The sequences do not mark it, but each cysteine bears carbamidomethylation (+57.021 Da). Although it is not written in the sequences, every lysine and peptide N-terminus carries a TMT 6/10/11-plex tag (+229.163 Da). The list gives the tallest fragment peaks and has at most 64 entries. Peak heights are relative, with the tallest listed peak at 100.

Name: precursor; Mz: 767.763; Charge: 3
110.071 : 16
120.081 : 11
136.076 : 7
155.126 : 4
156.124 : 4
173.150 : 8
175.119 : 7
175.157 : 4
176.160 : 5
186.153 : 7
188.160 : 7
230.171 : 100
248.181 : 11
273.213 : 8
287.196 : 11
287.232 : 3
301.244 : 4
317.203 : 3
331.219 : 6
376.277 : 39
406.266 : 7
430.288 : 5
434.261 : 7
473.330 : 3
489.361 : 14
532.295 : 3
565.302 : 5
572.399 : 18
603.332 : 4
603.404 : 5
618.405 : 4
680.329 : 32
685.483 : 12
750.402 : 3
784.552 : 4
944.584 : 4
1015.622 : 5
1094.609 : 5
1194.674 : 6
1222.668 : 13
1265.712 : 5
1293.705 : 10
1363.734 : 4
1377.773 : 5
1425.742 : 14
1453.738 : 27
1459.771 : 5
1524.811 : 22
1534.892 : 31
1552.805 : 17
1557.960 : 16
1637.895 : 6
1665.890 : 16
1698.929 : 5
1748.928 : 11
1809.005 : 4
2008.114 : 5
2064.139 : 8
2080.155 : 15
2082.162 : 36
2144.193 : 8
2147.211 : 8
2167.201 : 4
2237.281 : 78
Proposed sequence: GFMDGKQACVLM[Oxidation]IK - firm
Formula: C93[13C]12H176N21[15N]3O26S3; Explained intensity: 55%; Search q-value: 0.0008; Protein: Myosin-9 (MYH9, P35579); Protein's organism: Homo sapiens; Measured neutral mass: 2300.267 Da
Peaks accounted for:
230.171 whole tag
376.277 y1
680.329 b4
1453.738 b9
1524.811 a10
572.399 y3-CH4SO
1552.805 b10
1665.890 b11
1557.960 y10-CH4SO
1425.742 a9
489.361 y2
1222.668 b7
685.483 y4-CH4SO
287.196 b1
120.081 immonium F
1748.928 b12-CH4SO
1293.705 b8
434.261 b2
406.266 a2
1194.674 a7
1637.895 a11
1094.609 b6
565.302 b3
1265.712 a8
1015.622 y7-CH4SO
944.584 y6-CH4SO
784.552 y5-CH4SO

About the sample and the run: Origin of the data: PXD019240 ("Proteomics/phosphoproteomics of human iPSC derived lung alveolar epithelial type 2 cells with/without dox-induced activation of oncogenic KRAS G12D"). Organism: Homo sapiens. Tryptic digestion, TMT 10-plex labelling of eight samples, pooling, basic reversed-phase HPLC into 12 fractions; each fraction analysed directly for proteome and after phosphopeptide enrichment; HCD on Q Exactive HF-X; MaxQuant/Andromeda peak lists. Sample conditions: strain: iPSC line with NKX2-1 GFP and SFTPC tdTomato reporters; material: iPSC-derived alveolar epithelial type 2 cells; genotype: doxycycline-inducible KRAS G12D in AAVS1; extract: whole proteome; tmt mix: doxycycline vs vehicle. Digestion of the proteins employed trypsin. Analysis was carried out on Q Exactive HF-X. Fragment m/z values are singly charged equivalents where a charge could be assigned, and as recorded otherwise.